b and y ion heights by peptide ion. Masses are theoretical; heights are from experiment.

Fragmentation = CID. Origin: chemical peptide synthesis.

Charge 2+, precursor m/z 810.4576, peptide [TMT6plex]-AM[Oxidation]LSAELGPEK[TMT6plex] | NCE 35
301.2073 160 b1+
376.2757 400 y1+
448.2427 120 b2+
505.3183 20 y2+
561.3268 90 b3+
602.3711 500 y3+
648.3588 110 b4+
659.3926 999 y4+
660.3575 250 y10++
719.3959 110 b5+
772.4766 629 y5+
848.4385 420 b6+
901.5192 230 y6+
961.5226 350 b7+
972.5563 280 y7+
1018.5441 210 b8+
1059.5884 390 y8+
1172.6724 170 y9+
1244.6394 130 b10+
1319.7078 70 y10+

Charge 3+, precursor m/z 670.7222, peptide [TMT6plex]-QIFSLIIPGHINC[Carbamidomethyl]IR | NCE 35
358.2288 20 b1+
406.7134 180 y6++
435.2242 50 y7++
448.2337 20 y3+
471.3128 40 b2+
483.7505 629 y8++
540.2925 160 y9++
562.2766 130 y4+
596.8346 10 y10++
618.3813 30 b3+
653.3766 30 y11++
675.3607 80 y5+
705.4133 100 b4+
724.9450 30 b11++
781.9664 10 b12++
812.4196 50 y6+
818.4974 420 b5+
861.9818 10 b13++
869.4410 90 y7+
918.5238 20 b14++
931.5814 470 b6+
966.4938 999 y8+
1044.6655 370 b7+
1079.5779 60 y9+

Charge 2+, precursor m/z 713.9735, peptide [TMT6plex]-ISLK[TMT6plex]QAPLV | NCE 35
231.1703 10 y2+
328.2231 70 y3+
343.2543 80 b1+
399.2602 10 y4+
430.2863 40 b2+
450.8178 100 b4++
514.8470 400 b5++
542.8500 10 y8++
543.3704 30 b3+
550.3656 999 b6++
598.8920 190 b7++
655.4340 809 b8++
884.5767 60 y6+
900.6282 60 b4+
997.6607 30 y7+
1028.6869 90 b5+
1084.6927 190 y8+
1099.7240 250 b6+

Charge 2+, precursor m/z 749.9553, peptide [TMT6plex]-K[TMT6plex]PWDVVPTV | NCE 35
316.1867 130 y3+
415.2551 10 y4+
493.2972 260 b4++
542.8314 290 b5++
587.4281 80 b1+
592.3656 999 b6++
640.8920 60 b7++
691.4158 110 b8++
912.4825 20 y8+
985.5871 40 b4+
1084.6555 60 b5+
1183.7240 490 b6+

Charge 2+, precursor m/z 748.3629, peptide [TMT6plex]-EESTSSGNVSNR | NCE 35
289.1619 36 y2+
359.2128 701 b1+
376.1939 202 y3+
461.2229 24 y9++
475.2623 155 y4+
488.2554 892 b2+
504.7389 59 y10++
569.2602 59 y11++
575.2874 452 b3+
589.3052 95 y5+
646.3267 95 y6+
676.3351 321 b4+
733.3588 975 y7+
763.3671 321 b5+
820.3907 321 y8+
850.3992 226 b6+
907.4206 95 b7+
921.4385 392 y9+
1008.4705 999 y10+
1021.4636 559 b8+
1120.5320 500 b9+
1137.5131 619 y11+
1207.5640 166 b10+
1321.6069 511 b11+

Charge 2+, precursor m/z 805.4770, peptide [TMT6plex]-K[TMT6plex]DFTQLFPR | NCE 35
272.1717 50 y2+
330.6950 10 y5++
419.2401 50 y3+
475.7892 30 b4++
532.3242 40 y4+
539.8185 150 b5++
587.4281 150 b1+
596.3605 420 b6++
660.3828 70 y5+
669.8947 410 b7++
702.4550 999 b2+
718.4211 70 b8++
761.4304 110 y6+
849.5234 40 b3+
908.4988 989 y7+
950.5712 30 b4+
1023.5258 240 y8+
1078.6298 110 b5+
1191.7137 190 b6+
1338.7822 320 b7+
1435.8350 80 b8+

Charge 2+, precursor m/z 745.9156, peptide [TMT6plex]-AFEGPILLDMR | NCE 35
301.2073 60 b1+
306.1594 669 y2+
421.1864 20 y3+
448.2757 70 b2+
534.2704 10 y4+
577.3184 230 b3+
634.3398 100 b4+
647.3545 20 y5+
731.3926 20 b5+
844.4766 140 b6+
857.4913 40 y7+
914.5128 250 y8+
957.5607 130 b7+
1043.5554 70 y9+
1070.6448 80 b8+
1185.6716 999 b9+
1190.6238 110 y10+
1316.7122 30 b10+

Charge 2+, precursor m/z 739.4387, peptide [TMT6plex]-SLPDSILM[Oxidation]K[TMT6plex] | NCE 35
317.2022 285 b1+
430.2863 571 b2+
642.3660 999 b4+
836.5113 571 y5+
955.5662 143 b7+
1048.5909 571 y7+

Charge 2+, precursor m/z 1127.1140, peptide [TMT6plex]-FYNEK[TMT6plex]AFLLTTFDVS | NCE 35
540.3019 10 b2+
679.8791 90 b7++
736.4211 170 b8++
783.3875 30 b4+
792.9631 210 b9++
843.4870 130 b10++
894.0108 50 b11++
967.5450 20 b12++
1025.0585 999 b13++
1074.5928 350 b14++
1140.6454 10 b5+
1211.6825 30 b6+
1358.7509 40 b7+
1470.8406 10 y11+
1471.8350 40 b8+
1584.9191 30 b9+
1685.9667 10 b10+